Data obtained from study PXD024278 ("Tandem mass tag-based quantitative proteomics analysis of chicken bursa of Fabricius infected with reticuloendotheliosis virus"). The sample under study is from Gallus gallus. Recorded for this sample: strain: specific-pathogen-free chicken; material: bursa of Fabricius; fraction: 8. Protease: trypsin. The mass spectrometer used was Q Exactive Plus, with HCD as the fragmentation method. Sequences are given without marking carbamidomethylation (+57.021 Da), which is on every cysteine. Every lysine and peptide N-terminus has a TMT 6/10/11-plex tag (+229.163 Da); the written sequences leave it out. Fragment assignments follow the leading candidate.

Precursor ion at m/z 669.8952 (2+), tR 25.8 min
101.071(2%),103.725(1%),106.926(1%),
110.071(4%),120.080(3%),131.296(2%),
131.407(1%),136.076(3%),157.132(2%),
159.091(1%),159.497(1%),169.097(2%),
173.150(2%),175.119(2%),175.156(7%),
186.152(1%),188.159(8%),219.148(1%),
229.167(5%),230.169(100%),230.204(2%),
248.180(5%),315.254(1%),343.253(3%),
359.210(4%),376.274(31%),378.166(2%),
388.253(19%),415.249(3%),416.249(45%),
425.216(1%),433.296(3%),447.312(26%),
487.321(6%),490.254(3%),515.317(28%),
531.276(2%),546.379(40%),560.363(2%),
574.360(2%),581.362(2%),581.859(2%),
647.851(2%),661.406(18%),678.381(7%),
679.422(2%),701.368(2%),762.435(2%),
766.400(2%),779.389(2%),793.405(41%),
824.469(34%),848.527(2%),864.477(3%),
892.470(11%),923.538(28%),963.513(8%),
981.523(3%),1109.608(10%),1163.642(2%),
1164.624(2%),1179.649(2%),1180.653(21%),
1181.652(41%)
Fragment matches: 376.274: y1; 447.312: y2; 546.379: y3; 661.406: y4; 824.469: y5; 923.538: y6; 416.249: b1; 515.317: b2; 678.381: b3; 793.405: b4; 892.470: b5; 963.513: b6; 388.253: a1; 487.321: a2; 864.477: a5; 378.166: int(VYD); 136.076: immonium Y; 159.091: immonium W; 230.169: intact tag
Best match: WVYDVAK
Estimated probability: 99%
Elemental formula: C59[13C]8H101N11[15N]2O15
Backbone bonds with an ion: 6 of 6
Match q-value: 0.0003
Stretches of unproven order: none